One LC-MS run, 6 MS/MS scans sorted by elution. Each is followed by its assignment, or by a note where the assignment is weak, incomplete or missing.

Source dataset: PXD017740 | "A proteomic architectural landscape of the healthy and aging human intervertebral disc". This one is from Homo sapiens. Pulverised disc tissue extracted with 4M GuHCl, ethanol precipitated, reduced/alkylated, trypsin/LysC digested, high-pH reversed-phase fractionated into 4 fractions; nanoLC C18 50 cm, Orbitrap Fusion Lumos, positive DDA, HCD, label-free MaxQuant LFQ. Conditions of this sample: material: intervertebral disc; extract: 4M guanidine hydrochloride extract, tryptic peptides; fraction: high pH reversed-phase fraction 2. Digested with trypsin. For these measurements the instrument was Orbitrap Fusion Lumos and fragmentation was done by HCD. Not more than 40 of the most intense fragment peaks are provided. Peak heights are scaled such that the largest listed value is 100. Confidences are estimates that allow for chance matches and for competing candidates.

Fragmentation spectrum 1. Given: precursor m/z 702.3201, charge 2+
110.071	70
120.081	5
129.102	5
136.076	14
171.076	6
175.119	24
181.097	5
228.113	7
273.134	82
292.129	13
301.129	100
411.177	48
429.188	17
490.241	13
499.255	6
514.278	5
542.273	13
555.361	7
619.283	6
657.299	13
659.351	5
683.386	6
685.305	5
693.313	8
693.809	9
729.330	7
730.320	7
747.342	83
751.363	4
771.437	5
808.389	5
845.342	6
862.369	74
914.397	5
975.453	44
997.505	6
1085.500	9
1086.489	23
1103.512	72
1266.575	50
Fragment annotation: 301.13 -> b2, 747.34 -> y5, 273.13 -> a2, 862.37 -> y6, 1103.51 -> y8, 110.07 -> immonium H, 1266.58 -> y9, 411.18 -> b3-18, 975.45 -> y7, 175.12 -> y1, 1086.49 -> y8-17, 429.19 -> b3, 136.08 -> immonium Y, 542.27 -> b4, 490.24 -> y3, 292.13 -> internal-YQ, 657.30 -> b5, 1085.50 -> y8-18, 693.81 -> prec-17^2, 693.31 -> prec-18^2, 729.33 -> y5-18, 730.32 -> y5-17, 845.34 -> y6-17, 619.28 -> y4, 514.28 -> a4, 914.40 -> b7
Possible peptides:
1. HYQIN[Deamidated]QQ[Deamidated]WER (prob. 98%)
Molecular formula: C62H86N18O20; Precursor error: -0.7 ppm

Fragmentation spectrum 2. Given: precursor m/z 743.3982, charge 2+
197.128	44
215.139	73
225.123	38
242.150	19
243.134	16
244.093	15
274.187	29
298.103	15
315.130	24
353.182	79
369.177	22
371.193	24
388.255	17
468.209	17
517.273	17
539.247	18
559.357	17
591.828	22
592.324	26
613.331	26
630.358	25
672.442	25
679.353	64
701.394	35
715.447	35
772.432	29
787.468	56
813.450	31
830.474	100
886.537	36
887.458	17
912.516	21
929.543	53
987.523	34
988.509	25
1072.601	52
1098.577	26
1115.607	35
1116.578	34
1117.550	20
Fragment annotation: no assignments
Possible peptides:
1. [Carbamidomethyl]-TGQQLTSDQLPIK (prob. 40%)
2. other (prob. 60%)

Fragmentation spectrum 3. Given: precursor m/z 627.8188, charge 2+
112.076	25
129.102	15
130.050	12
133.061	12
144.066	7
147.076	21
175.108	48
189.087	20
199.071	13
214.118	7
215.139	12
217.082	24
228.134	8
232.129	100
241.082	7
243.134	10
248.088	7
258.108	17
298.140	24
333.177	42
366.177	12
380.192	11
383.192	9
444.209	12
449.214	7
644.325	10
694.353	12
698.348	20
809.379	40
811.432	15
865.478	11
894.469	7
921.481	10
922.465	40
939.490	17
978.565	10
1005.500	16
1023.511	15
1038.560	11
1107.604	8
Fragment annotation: no assignments
Possible peptides: none found

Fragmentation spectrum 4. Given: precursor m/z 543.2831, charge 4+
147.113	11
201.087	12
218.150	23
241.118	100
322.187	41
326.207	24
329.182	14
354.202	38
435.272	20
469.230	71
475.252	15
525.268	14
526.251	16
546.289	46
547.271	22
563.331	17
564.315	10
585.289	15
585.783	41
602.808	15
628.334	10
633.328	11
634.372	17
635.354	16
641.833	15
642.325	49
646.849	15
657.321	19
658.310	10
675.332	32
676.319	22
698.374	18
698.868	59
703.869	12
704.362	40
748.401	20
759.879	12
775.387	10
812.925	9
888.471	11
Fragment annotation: 698.87 -> b13^2, 642.33 -> b12^2, 546.29 -> y5, 322.19 -> b3, 585.78 -> b11^2, 675.33 -> y6, 218.15 -> y2, 748.40 -> b14^2, 435.27 -> b4, 657.32 -> y6-18, 635.35 -> b6, 475.25 -> y4, 329.18 -> y3-17, 703.87 -> y13^2, 201.09 -> internal-Q[Deamidated]A, 759.88 -> y14-17^2, 147.11 -> y1, 564.32 -> b5, 658.31 -> y6-17, 812.93 -> b15^2
Possible peptides:
1. AIHIQ[Deamidated]AEN[Deamidated]GPHLLVEAEQAK (prob. 70%)
2. AIHIQAEN[Deamidated]GPHLLVEAEQ[Deamidated]AK (prob. 25%)
Localization is not certain.

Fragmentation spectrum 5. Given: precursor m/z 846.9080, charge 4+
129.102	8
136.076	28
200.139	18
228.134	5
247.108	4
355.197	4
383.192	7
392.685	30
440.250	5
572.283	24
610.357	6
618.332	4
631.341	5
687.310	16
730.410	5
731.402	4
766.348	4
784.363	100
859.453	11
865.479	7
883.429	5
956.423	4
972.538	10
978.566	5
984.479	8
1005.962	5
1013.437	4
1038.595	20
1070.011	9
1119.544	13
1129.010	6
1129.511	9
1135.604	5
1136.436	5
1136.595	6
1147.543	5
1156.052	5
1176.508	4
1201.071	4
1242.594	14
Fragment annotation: 784.36 -> y6, 392.69 -> y6^2, 136.08 -> immonium Y, 572.28 -> y4, 687.31 -> y5, 1242.59 -> b22-18^2, 1119.54 -> b20^2, 1070.01 -> b19^2, 984.48 -> y8, 865.48 -> b9, 383.19 -> internal-PDGL, 610.36 -> b6, 440.25 -> b4, 883.43 -> y7, 978.57 -> b10, 1147.54 -> y9, 618.33 -> b12^2, 766.35 -> y6-18, 355.20 -> internal-GLPS, 1201.07 -> b21^2
Possible peptides:
1. KVPDGLPSALEQLYMEHN[Deamidated]N[Deamidated]VYTVPDSYFR (prob. 70%)
2. KVPDGLPSALEQ[Deamidated]LYMEHN[Deamidated]NVYTVPDSYFR (prob. 5%)
3. KVPDGLPSALEQ[Deamidated]LYMEHNN[Deamidated]VYTVPDSYFR (prob. 5%)
4. other (prob. 20%)
Localization is not certain.

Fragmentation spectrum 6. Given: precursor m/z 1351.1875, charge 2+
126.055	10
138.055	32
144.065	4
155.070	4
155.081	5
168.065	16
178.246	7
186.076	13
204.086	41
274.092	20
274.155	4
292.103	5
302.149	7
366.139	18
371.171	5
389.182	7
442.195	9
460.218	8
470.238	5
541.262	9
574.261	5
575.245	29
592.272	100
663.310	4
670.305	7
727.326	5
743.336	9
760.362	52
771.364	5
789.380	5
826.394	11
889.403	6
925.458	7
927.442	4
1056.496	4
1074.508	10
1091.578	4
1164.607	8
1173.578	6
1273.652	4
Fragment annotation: 592.27 -> y6, 760.36 -> y8, 575.25 -> y6-17, 1074.51 -> b10, 541.26 -> internal-PSEQV, 743.34 -> y8-17, 442.20 -> internal-PSEQ, 460.22 -> internal-PGFSA, 302.15 -> internal-PGF, 670.31 -> internal-PSEQVE, 389.18 -> internal-PGFS, 889.40 -> y9, 1173.58 -> b11, 789.38 -> b7, 574.26 -> y6-18, 470.24 -> internal-PAPGF, 771.36 -> b7-18, 155.08 -> internal-PG, 663.31 -> y7, 1056.50 -> b10-18
Possible peptides:
1. FTPSEQVEGVVVTLVNLEPAPGFSAN (prob. 90%)
Molecular formula: C122H189N29O40; Precursor error: -1.6 ppm; Termini: one end was not made by the enzyme